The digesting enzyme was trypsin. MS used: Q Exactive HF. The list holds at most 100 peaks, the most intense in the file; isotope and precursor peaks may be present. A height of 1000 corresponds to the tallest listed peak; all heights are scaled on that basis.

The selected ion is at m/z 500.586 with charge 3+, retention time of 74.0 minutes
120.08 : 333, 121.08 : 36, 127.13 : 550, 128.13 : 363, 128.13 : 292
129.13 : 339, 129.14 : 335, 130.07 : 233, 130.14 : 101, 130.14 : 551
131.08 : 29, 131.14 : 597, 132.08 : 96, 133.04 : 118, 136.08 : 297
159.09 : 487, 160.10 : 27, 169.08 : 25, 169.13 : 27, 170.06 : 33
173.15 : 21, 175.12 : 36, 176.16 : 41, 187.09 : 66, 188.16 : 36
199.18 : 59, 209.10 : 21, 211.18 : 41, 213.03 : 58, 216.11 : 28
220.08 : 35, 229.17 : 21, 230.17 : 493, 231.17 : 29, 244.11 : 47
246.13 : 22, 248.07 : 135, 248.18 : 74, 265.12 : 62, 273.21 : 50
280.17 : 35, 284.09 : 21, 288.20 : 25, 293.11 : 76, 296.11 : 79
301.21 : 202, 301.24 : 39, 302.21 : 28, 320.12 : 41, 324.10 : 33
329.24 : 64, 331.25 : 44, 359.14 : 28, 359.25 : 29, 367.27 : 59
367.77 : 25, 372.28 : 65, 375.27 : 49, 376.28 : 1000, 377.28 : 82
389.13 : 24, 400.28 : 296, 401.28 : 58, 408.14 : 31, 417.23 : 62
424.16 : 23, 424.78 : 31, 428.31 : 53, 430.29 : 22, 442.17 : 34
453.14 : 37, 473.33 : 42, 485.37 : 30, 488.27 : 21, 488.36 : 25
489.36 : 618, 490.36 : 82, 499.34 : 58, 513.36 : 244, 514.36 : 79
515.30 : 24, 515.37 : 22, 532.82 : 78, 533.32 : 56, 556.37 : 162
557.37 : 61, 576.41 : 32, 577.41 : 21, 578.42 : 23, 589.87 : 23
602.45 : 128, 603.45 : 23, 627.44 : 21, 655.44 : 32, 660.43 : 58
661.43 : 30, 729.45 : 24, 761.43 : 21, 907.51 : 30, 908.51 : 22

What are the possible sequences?
SC[Carbamidomethyl]YEDGWLIK[TMT6plex] [0.98]

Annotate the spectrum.
reporter 127.13, reporter 128.13, reporter 128.13, reporter 129.13, reporter 129.14, reporter 130.14, reporter 130.14, reporter 131.14, immonium C(cam) 133.04, immonium Y 136.08, immonium W 159.09, immonium W M+1 160.10, a2 220.08, whole tag 230.17, whole tag M+1 231.17, b2 248.07, internal DGW 359.14, y1-NH3 359.25, y1 376.28, y1 M+1 377.28, internal YED 408.14, internal C[Carbamidomethyl]YE 453.14, y2 489.36, y2 M+1 490.36, y3 602.45, y3 M+1 603.45

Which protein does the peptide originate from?
Glycine cleavage system H protein, mitochondrial (Gcsh, Q91WK5), residues 134 to 143.